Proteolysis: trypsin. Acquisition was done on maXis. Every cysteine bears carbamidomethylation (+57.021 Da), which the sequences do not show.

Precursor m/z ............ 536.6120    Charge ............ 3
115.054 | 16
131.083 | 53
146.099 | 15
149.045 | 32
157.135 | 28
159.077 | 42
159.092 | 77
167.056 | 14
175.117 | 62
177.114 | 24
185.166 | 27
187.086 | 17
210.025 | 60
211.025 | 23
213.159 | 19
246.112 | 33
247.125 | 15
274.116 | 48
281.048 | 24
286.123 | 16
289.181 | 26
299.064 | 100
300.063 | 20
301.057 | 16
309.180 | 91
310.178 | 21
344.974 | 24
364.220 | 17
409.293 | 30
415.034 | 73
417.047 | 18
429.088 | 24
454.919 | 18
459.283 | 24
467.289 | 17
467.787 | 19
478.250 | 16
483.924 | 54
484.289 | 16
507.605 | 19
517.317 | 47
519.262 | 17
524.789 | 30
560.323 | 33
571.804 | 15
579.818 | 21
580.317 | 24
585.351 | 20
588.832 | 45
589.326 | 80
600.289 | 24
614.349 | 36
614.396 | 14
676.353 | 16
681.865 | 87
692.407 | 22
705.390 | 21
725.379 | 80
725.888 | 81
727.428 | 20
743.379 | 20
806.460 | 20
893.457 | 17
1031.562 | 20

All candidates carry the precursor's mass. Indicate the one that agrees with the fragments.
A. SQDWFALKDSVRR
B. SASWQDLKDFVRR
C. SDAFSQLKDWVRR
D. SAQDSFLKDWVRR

Candidate B, SASWQDLKDFVRR.

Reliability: 99%
Ion assignments: 131.083 [a2+], 159.077 [b2+], 159.092 [W immonium], 175.117 [y1+], 246.112 [b3+], 289.181 [y4++], 467.289 [y7++], 467.787 [y7++ isotope], 483.924 [y11+++], 507.605 [y12+++], 524.789 [y8++], 560.323 [y4-NH3+], 579.818 [y9-H2O++], 580.317 [y9-NH3++], 588.832 [y9++], 681.865 [y10++], 725.379 [y11++], 1031.562 [y8-NH3+]